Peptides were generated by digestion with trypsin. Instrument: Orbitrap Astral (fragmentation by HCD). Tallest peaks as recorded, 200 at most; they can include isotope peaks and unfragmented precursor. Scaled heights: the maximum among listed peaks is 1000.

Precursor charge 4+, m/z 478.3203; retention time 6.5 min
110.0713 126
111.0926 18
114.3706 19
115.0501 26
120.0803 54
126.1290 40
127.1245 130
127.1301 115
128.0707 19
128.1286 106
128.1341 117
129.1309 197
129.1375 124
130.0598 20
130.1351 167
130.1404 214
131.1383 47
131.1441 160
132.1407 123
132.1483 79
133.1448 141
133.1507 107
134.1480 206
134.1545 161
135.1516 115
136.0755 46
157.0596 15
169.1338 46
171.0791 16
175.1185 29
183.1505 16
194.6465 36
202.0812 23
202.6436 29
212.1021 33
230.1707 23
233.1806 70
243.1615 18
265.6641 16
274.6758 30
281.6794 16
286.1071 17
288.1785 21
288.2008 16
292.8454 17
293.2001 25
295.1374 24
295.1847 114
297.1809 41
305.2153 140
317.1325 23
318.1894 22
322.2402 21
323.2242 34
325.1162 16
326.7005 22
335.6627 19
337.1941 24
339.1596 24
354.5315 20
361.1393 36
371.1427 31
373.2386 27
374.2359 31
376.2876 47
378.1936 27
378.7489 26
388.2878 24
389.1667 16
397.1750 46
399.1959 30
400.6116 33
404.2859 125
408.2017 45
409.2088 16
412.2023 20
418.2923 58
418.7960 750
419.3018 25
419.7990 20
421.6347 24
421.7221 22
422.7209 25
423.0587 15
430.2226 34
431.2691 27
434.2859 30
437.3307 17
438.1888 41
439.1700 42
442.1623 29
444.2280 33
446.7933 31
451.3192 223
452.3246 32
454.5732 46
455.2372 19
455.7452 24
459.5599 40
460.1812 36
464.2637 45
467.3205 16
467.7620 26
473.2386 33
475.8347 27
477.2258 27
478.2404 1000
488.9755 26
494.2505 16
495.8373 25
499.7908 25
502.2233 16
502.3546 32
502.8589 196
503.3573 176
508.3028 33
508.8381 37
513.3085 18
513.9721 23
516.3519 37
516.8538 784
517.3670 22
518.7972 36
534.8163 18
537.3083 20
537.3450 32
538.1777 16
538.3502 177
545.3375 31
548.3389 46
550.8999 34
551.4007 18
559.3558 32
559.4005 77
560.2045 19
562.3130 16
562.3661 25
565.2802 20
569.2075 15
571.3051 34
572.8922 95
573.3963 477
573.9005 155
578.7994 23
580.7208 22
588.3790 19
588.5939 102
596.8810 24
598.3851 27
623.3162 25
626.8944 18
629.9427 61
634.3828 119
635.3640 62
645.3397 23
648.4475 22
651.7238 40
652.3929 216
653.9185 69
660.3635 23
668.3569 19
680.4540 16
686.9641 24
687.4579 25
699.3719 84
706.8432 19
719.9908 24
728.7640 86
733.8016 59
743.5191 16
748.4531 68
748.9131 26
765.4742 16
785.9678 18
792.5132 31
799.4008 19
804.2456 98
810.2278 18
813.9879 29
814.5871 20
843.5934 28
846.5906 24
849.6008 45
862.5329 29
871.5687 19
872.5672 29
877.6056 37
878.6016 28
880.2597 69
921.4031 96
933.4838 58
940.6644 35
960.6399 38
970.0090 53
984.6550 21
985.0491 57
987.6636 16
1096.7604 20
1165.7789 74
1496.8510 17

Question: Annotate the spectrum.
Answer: 126.1290: reporter; 127.1245: reporter; 127.1301: reporter; 128.1286: reporter; 128.1341: reporter; 129.1309: reporter; 129.1375: reporter; 130.1351: reporter; 130.1404: reporter; 131.1383: reporter; 131.1441: reporter; 132.1407: reporter; 132.1483: reporter; 133.1448: reporter; 133.1507: reporter; 134.1480: reporter; 134.1545: reporter; 135.1516: reporter; 202.0812: int NS; 305.2153: cleaved tag; 318.1894: y3-NH3++; 326.7005: y3++; 374.2359: y4-H2O++; 376.2876: a1; 404.2859: b1; 418.7960: b2++; 419.3018: b2++ isotope; 431.2691: y5-NH3++; 434.2859: y1-NH3; 451.3192: y1; 452.3246: y1 isotope; 467.3205: b3++; 516.8538: b4++; 538.3502: y2; 573.3963: b5++; 573.9005: b5++ isotope; 629.9427: b6++; 634.3828: y3-H2O; 635.3640: y3-NH3; 652.3929: y3; 686.9641: b7++; 748.4531: y4-NH3; 765.4742: y4

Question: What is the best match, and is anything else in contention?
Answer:
1. (+304.21)-VK(+304.21)PVLLNSK(+304.21) [0.99]

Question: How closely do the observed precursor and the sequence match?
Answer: The computed m/z is 478.3209; the error is therefore -1.3 ppm.

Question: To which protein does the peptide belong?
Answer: Epidermal growth factor receptor substrate 15 (EPS15, P42566), residues 151 to 159.

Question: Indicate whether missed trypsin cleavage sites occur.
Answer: Missed sites: 0.